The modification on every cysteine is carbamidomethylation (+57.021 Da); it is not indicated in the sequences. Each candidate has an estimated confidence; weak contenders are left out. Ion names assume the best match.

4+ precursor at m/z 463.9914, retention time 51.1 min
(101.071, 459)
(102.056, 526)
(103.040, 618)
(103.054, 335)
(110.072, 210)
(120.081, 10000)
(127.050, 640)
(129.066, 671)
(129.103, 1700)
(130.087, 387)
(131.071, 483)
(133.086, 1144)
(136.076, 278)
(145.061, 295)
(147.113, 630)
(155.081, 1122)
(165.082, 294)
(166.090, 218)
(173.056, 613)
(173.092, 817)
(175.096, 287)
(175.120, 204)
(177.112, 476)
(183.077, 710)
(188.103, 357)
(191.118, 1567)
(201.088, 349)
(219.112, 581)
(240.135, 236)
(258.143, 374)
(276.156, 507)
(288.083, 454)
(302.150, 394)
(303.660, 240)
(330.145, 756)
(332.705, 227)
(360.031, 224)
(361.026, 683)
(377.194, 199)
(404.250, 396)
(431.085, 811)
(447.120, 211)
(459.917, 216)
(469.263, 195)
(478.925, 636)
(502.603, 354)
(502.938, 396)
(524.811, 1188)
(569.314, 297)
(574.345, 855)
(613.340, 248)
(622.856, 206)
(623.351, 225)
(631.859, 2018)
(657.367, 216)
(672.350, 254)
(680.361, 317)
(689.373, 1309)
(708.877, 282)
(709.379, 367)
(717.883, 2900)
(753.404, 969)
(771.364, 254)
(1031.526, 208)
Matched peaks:
- 120.081: F immonium
- 717.883: y12++
- 631.859: y10++
- 129.103: y1-H2O
- 191.118: int. AF-CO
- 689.373: y11++
- 524.811: y8++
- 753.404: y13++
- 574.345: y9++
- 173.092: a2
- 330.145: b3-H2O
- 183.077: b2-H2O
- 129.066: int. AG
- 478.925: y12+++
- 147.113: y1
- 173.056: int. GD
- 219.112: int. AF
- 102.056: a1
- 276.156: y2
- 101.071: int. AG-CO
- 288.083: int. GDD
- 404.250: y3
- 502.938: y13+++ iso1
- 130.087: y1-NH3
- 258.143: y2-H2O
- 709.379: y12-H2O++ iso1
- 502.603: y13+++
- 201.088: b2
- 680.361: y11-H2O++
- 145.061: int. GD-CO
- 708.877: y12-H2O++
- 332.705: y5++
- 623.351: y10-NH3++
- 459.917: y11+++
- 622.856: y10-H2O++
Peptide call: EAFAGDDVIRDFLKEK (firm)
Elemental formula: C83H129N21O27
Calculated mass: 1851.9367 Da
Intensity explained: 75%
Residues the ladder does not order: E1-A2, I9-D11, F12-L13

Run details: In terms of species, the sample is from Homo sapiens. Sample conditions: strain: HEK293T; medium: DMEM with 10% fetal calf serum and 2 mM glutamine; method: Q Exactive, HCD, label-free. Enzyme used for proteolysis: trypsin. Peptide fragmentation: HCD.